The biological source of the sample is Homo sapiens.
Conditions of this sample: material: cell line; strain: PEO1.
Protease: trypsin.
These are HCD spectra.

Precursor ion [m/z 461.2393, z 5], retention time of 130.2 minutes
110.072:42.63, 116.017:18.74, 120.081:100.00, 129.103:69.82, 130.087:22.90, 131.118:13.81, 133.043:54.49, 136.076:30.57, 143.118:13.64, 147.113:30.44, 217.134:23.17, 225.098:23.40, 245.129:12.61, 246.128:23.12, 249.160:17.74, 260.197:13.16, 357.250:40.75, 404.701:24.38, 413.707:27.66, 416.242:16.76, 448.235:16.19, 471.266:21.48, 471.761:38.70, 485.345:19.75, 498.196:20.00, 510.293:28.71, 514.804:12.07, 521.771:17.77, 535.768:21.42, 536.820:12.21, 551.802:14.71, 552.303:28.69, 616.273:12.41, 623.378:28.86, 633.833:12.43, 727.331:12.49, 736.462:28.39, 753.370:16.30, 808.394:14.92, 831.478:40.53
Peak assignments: 147.113 y1 +K | 260.197 y2 +L | 357.250 y3 +P | 485.345 y4 +K | 831.478 y7 +SC(+57.02)V | 416.242 y7^2 | 225.098 b2 +HS | 498.196 b5 +TGD | 727.331 b7 +TK | 413.707 b8^2 +V | 535.768 b10^2 +PF | 129.103 y1-18 | 130.087 y1-17 | 471.266 y8-18^2 | 471.761 y8-17^2 | 808.394 b8-18 | 404.701 b8-18^2 | 217.134 int PF-28 | 245.129 int PF | 110.072 imm H | 120.081 imm F | 133.043 imm C(cam)
Best hit: HSTGDTKVPFC(+57.02)LQSC(+57.02)VKPLK
ID confidence: 0.99
Not ruled out: none
Modified residues: carbamidomethylation on C11 and carbamidomethylation on C15 | Formula: C100H164N28O30S2 | Monoisotopic mass: 2301.1610 Da | Share of listed intensity explained: 67% | Backbone bonds with an ion: 10 of 19 | From protein: Glutaminase kidney isoform, mitochondrial (GLS, O94925) | Residues: 273-292 | Species: Homo sapiens | Neutral mass: 2301.160 Da | Order taken from the database: H1-S2, T3-D5, T6-K7, P9-F10, C11-Q13, S14-V16